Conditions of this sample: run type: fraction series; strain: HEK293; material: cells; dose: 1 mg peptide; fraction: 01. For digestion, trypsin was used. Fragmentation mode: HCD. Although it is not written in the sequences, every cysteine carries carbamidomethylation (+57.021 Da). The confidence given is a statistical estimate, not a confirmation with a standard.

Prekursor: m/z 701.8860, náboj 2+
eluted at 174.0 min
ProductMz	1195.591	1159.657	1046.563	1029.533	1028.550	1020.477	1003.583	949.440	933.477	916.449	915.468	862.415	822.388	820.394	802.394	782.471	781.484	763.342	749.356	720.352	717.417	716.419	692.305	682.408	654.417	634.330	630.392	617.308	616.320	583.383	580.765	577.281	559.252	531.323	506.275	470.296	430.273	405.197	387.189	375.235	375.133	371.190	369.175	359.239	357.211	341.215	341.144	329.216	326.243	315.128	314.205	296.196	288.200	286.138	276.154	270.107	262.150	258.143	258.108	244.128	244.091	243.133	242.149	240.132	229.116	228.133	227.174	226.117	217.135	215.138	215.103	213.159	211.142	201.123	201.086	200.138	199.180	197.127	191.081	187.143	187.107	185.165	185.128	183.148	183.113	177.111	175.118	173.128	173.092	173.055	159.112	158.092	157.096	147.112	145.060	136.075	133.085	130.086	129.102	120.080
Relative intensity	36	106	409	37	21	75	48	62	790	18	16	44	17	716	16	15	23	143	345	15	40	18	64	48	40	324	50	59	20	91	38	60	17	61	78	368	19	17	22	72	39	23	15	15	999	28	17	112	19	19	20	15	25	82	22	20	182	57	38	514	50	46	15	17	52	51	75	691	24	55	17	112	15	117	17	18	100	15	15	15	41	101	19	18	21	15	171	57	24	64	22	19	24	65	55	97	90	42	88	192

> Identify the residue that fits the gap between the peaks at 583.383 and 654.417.
The observed gap, 71.034, agrees with the residue mass of alanine (A), 71.037.

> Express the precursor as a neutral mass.
Evaluating 2 × (m/z − 1.00728) gives 1401.757 Da.

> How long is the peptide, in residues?
Its length is 12 residues.

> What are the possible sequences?
(carb)-TVLLLADQMISR
Certainty: almost certain

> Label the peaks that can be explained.
357.211: b3
933.477: y8
820.394: y7
226.117: b2-H2O
244.128: b2
1046.563: y9
470.296: b4
749.356: y6
634.330: y5
262.150: y2
175.118: y1
201.123: internal IS
213.159: internal VL
329.216: a3
1159.657: y10
185.165: internal VL-CO
199.180: internal LL-CO
583.383: b5
506.275: y4
227.174: internal LL
375.235: y3
617.308: y5-NH3
173.128: internal IS-CO
145.060: b1
244.091: internal DQ
654.417: b6
375.133: internal DQM
1029.533: y9-NH3
183.113: internal IS-H2O
1028.550: b9
616.320: y5-H2O
315.128: internal ADQ
326.243: internal VLL
158.092: y1-NH3
185.128: internal LA
916.449: y8-NH3
802.394: y7-H2O
915.468: y8-H2O

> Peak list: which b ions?
b1, b2, b3, b4, b5, b6 and b9.